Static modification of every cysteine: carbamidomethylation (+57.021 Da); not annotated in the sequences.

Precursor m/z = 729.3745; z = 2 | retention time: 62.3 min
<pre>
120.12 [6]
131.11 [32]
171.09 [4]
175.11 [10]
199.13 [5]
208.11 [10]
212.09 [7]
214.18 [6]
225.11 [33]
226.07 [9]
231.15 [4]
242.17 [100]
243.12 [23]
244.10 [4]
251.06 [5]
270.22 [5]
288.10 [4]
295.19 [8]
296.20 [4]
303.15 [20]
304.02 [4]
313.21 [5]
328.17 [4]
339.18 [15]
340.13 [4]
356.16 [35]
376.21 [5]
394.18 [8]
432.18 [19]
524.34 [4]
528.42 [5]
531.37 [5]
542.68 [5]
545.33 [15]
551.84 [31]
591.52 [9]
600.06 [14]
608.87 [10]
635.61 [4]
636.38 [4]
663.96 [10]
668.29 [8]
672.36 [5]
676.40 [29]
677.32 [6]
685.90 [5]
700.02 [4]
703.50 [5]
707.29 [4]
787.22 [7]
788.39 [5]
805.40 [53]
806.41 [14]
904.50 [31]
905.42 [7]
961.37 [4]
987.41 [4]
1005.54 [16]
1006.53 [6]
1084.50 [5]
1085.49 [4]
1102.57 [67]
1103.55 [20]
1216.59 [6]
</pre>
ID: LQNPTVEMLEQR
Est. probability: 0.99
Mods: none
Monoisotopic mass: 1456.7344 Da
Precursor mass error: +0.0 ppm
Bond coverage: 10 of 11
Neutral mass: 1456.734 Da
Residues whose order the peaks leave open: L1-Q2
Labelled peaks: 175.11 y1, 303.15 y2, 432.18 y3, 545.33 y4, 676.40 y5, 805.40 y6, 904.50 y7, 1005.54 y8, 1102.57 y9, 551.84 y9^2, 1216.59 y10, 608.87 y10^2, 242.17 b2, 356.16 b3, 394.18 y6-18^2, 1084.50 y9-18, 663.96 y11-18^2, 225.11 b2-17, 339.18 b3-17, 636.38 b6-17, 214.18 a2, 328.17 a3, 677.32 y5 isotope, 806.41 y6 isotope, 905.42 y7 isotope, 1006.53 y8 isotope, 1103.55 y9 isotope

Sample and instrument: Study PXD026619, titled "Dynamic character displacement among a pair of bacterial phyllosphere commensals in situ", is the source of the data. Organisms in this study: Rhizobium sp. Leaf68 and Sphingomonas sp. Leaf257. Digested with trypsin. The instrument was Orbitrap Fusion, and the fragmentation method was HCD. Fragment tolerance: 0.5 m/z.